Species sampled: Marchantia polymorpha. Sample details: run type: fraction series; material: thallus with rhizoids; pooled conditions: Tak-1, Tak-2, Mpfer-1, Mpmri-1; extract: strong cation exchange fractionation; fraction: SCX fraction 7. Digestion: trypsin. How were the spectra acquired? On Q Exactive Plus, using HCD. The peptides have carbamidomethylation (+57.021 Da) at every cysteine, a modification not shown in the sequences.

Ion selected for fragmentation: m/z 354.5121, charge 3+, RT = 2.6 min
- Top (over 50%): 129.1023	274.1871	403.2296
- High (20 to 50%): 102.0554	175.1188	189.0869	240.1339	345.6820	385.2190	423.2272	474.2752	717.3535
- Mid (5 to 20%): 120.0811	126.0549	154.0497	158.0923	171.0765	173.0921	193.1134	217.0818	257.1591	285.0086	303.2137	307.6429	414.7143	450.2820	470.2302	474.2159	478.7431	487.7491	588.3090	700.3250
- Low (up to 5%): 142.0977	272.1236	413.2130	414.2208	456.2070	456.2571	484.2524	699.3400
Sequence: SEKENAEVR
Reliability: confident
Elemental formula: C42H72N14O18
Theoretical neutral mass: 1060.5149 Da
Precursor error: -0.4 ppm
Matched intensity: 66%
Precursor neutral mass: 1060.514 Da
Order not fixed by the main ion series: N5-A6
Assignments: 175.1188 [y1], 274.1871 [y2], 403.2296 [y3], 588.3090 [y5], 717.3535 [y6], 423.2272 [y7²⁺], 487.7491 [y8²⁺], 217.0818 [b2], 173.0921 [b3²⁺], 474.2159 [b4], 158.0923 [y1-NH3], 257.1591 [y2-NH3], 385.2190 [y3-H2O], 193.1134 [y3-H2O²⁺], 456.2571 [y4-H2O], 699.3400 [y6-H2O], 700.3250 [y6-NH3], 414.2208 [y7-H2O²⁺], 414.7143 [y7-NH3²⁺], 478.7431 [y8-H2O²⁺], 456.2070 [b4-H2O], 189.0869 [a2], 102.0554 [imm E]